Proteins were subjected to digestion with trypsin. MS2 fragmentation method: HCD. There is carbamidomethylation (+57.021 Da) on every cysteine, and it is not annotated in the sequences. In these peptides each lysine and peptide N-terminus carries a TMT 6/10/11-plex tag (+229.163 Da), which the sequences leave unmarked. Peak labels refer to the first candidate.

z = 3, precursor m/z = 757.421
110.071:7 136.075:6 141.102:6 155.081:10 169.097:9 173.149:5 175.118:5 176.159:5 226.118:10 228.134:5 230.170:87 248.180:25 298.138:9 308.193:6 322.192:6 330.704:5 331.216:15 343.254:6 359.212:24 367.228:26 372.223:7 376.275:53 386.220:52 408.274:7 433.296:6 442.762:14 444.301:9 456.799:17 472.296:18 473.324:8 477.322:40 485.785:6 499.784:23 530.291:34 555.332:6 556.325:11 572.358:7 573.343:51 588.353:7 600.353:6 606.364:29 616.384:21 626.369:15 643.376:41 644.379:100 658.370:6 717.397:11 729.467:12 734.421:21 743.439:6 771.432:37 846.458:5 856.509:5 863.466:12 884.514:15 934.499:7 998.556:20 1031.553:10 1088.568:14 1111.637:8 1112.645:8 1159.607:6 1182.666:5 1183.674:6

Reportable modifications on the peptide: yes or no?
Modifications to report: none.

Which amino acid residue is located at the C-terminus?
Lysine (K)

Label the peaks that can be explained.
* 376.275 = y1 +K
* 477.322 = y2 +T
* 606.364 = y3 +E
* 734.421 = y4 +Q
* 863.466 = y5 +E
* 934.499 = y6 +A
* 1031.553 = y7 +P
* 1088.568 = y8 +G
* 1159.607 = y9 +A
* 367.228 = b1 +H
* 530.291 = b2 +Y
* 643.376 = b3 +L
* 322.192 = b3++
* 771.432 = b4 +Q
* 386.220 = b4++
* 884.514 = b5 +L
* 442.762 = b5++
* 998.556 = b6 +N
* 499.784 = b6++
* 1111.637 = b7 +L
* 556.325 = b7++
* 1182.666 = b8 +A
* 588.353 = y3-H2O
* 717.397 = y4-NH3
* 743.439 = a4
* 141.102 = int(PA-CO)
* 155.081 = int(GP)
* 169.097 = int(PA)
* 226.118 = int(AGP)
* 228.134 = int(LN)
* 298.138 = int(PAE)
* 110.071 = imm H
* 136.075 = imm Y
* 230.170 = cleaved tag
* 1112.645 = b7 M+1
* 1183.674 = b8 M+1

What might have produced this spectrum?
HYLQLNLAGPAEQETK 99%

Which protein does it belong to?
Equilibrative nucleoside transporter 1 (Slc29a1, Q9JIM1, Mus musculus), residues 234 to 249.

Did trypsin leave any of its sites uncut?
No.

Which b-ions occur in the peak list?
b1, b2, b3, b4, b5, b6, b7 and b8.